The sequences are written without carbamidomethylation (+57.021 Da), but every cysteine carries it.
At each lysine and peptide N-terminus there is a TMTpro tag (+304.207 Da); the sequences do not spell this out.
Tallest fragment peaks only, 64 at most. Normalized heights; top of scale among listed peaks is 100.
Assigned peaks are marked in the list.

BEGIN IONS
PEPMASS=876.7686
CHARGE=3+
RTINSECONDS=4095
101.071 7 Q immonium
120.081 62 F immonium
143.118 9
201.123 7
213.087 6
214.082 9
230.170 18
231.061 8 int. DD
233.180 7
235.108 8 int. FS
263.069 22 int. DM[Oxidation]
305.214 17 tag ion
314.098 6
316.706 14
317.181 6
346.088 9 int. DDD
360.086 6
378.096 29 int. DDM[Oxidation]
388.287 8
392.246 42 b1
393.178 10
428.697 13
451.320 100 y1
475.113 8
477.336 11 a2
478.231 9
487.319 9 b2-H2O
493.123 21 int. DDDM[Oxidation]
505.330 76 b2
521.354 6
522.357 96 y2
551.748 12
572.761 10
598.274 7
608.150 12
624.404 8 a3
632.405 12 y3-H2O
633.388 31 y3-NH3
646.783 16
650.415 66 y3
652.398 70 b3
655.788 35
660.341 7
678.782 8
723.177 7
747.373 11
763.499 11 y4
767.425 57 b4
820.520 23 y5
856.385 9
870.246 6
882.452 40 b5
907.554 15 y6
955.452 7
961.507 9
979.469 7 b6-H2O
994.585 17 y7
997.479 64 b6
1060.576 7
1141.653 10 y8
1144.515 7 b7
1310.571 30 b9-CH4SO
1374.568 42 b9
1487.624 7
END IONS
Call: SIFDDDM[Oxidation]DDIFSSGIQAK
How sure: 99%
Modifications: oxidation on M7; Molecular formula: C102[13C]14H180N22[15N]4O40S; Theoretical neutral mass: 2627.2922 Da; Mass error: -3.1 ppm; Protein match: WASH complex subunit 2A (WASHC2A, Q641Q2); Precursor neutral mass: 2627.284 Da; Residues whose order the peaks leave open: none

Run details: The biological source of the sample is Homo sapiens. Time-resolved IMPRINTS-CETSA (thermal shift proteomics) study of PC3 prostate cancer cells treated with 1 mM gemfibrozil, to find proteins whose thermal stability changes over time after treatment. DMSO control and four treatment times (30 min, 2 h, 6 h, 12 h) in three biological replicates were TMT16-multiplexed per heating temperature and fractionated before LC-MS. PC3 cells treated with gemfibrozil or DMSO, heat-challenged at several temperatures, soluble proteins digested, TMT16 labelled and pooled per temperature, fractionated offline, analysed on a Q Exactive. Protease used: trypsin. Instrument and fragmentation method: Q Exactive, HCD.